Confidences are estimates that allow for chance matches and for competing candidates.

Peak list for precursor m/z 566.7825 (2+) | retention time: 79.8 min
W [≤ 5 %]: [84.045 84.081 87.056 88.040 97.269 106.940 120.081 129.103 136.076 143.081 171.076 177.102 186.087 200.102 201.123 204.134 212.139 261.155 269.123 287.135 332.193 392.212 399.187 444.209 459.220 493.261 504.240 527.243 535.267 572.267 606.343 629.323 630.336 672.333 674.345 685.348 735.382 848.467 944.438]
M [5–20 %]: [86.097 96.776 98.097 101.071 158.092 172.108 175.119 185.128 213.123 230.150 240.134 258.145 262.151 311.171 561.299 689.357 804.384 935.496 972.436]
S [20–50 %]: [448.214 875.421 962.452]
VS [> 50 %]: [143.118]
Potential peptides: {"(cam)-LSADQIGESR": 0.80}
Annotation: [(84.045, "imm. E-H2O"), (86.097, "imm. L/I"), (88.040, "imm. D"), (101.071, "imm. Q"), (143.118, "a1"), (158.092, "y1-NH3"), (175.119, "y1"), (230.150, "a2"), (240.134, "b2-H2O"), (258.145, "b2"), (262.151, "y2"), (311.171, "b3-H2O"), (444.209, "b4"), (448.214, "y4"), (561.299, "y5"), (572.267, "b5"), (672.333, "y6-NH3"), (685.348, "b6"), (689.357, "y6"), (804.384, "y7"), (875.421, "y8"), (944.438, "y9-H2O"), (962.452, "y9")]

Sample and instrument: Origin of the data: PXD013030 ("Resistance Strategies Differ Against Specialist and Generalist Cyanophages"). Sample details: organism: Synechococcus; treatment: cyanophage infection. Proteins were cut into peptides with trypsin. The peptide ions were fragmented by HCD; the mass spectrometer was Q Exactive.